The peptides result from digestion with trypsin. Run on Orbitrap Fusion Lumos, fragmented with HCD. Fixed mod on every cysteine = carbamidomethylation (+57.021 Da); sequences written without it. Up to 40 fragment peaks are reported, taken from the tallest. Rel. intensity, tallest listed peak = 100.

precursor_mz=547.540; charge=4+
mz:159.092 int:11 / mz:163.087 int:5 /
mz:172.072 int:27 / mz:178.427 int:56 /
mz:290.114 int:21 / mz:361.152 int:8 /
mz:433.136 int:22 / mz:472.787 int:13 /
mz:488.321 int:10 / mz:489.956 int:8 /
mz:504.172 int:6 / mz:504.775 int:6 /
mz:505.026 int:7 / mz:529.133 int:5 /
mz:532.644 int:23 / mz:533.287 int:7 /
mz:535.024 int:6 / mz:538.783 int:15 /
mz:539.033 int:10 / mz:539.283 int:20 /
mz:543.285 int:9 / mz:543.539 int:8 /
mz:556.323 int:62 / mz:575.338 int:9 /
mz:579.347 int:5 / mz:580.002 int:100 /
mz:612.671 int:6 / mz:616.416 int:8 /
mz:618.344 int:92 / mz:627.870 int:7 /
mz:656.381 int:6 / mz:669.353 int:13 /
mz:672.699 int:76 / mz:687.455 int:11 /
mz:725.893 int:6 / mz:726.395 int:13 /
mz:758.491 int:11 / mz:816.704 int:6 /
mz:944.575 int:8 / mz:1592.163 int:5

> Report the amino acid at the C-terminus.
It is arginine (R).

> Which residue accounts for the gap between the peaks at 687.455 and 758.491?
Gap: 71.036 | Match: alanine (A) | Residue mass: 71.037

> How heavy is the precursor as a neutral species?
2186.131 Da, found by subtracting 1.00728 from the m/z and multiplying the difference by 4.

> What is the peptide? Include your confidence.
GNYDAAQRGPGGVWAAKLISR
Confidence: very strong, 99%
Other possibilities: none found

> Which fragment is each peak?
580.002	y17+++
618.344	y18+++
672.699	y19+++
556.323	y16+++
172.072	b2
532.644	y15+++
433.136	b4-NH3
472.787	y8++
159.092	imm(W)
758.491	y7
687.455	y6
488.321	y4
543.285	prec-NH3++++
489.956	y14+++
616.416	y5
543.539	prec-NH3++++ isotope
944.575	y8
627.870	y12++
533.287	y20++++
505.026	y19++++ isotope
656.381	y13++
504.172	b5-NH3
504.775	y19++++
579.347	y11++